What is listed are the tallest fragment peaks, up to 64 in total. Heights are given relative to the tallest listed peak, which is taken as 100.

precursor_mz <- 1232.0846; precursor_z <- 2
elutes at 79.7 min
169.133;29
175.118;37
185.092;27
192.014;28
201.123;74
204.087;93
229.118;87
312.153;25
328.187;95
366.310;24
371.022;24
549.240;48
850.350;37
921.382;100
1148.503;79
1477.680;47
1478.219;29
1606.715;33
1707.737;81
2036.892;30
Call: DLVVTEVTEETVNLAWDNEMR (confidence 99%)
Molecular formula: C105H167N27O39S
Calculated monoisotopic mass: 2462.1635 Da
Precursor error: -3.6 ppm
Explained intensity: 73%
Bonds covered: 11 of 20
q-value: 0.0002
Organism: Homo sapiens
Stretches of unproven order: D1-L2, T5-V7, E10-V12, N13-L14, W16-D17, N18-M20
Fragment annotation:
175.12: y_1+ +R
549.24: y_4+ +NEM
850.35: y_6+ +WD
921.38: y_7+ +A
1148.50: y_9+ +NL
1477.68: y_12+ +ETV
1606.72: y_13+ +E
1707.74: y_14+ +T
2036.89: y_17+ +TEV
229.12: b_2+ +DL
328.19: b_3+ +V
201.12: a_2+

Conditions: The sample material stems from Homo sapiens. Sample conditions: material: left anterior descending coronary artery, proximal segment. Proteins were digested with trypsin. Run on Q Exactive HF, fragmented with HCD.